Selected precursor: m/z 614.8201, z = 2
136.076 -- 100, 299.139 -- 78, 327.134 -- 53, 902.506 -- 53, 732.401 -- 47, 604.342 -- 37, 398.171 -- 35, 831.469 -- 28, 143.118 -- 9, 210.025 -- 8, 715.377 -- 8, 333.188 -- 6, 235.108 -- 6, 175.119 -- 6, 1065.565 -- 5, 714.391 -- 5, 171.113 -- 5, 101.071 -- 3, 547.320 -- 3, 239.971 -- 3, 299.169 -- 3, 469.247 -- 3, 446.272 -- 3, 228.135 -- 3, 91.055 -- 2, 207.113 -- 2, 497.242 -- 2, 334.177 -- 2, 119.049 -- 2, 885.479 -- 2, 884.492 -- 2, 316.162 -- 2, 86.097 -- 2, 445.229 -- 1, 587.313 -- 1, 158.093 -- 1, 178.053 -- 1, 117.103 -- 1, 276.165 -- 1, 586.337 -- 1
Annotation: 86.097 (imm(L/I)), 101.071 (imm(Q)), 136.076 (imm(Y)), 143.118 (internal-AV-CO), 158.093 (y1-NH3), 171.113 (internal-AV), 175.119 (y1), 207.113 (internal-YA-CO), 228.135 (internal-VQ), 235.108 (internal-YA), 276.165 (y2), 299.139 (a2), 299.169 (internal-AVQ), 316.162 (y3-NH3), 327.134 (b2), 333.188 (y3), 334.177 (internal-YAV), 398.171 (b3), 446.272 (y4), 469.247 (a4), 497.242 (b4), 547.320 (y5), 586.337 (y6-H2O), 587.313 (y6-NH3), 604.342 (y6), 714.391 (y7-H2O), 715.377 (y7-NH3), 732.401 (y7), 831.469 (y8), 884.492 (y9-H2O), 885.479 (y9-NH3), 902.506 (y9), 1065.565 (y10)
Sequences that fit:
1. YYAVQGTLGTR, 99%
PTMs: none
Precursor mass error: +0.7 ppm
Explained intensity: 96%
Protein: Uncharacterized protein (LtaPh_0704600, A0A640K9I7)
Residues: 95-105
Organism: Leishmania tarentolae
Neutral mass: 1227.626 Da
Stretches of unproven order: none

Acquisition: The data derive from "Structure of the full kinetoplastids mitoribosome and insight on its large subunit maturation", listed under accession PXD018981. Species listed for the study: Leishmania tarentolae and Trypanosoma cruzi cruzi. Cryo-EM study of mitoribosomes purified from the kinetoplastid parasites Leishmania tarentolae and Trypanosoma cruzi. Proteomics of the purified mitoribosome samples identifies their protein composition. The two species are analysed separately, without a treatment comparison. Proteolytic enzyme: trypsin. The instrument used was Q Exactive.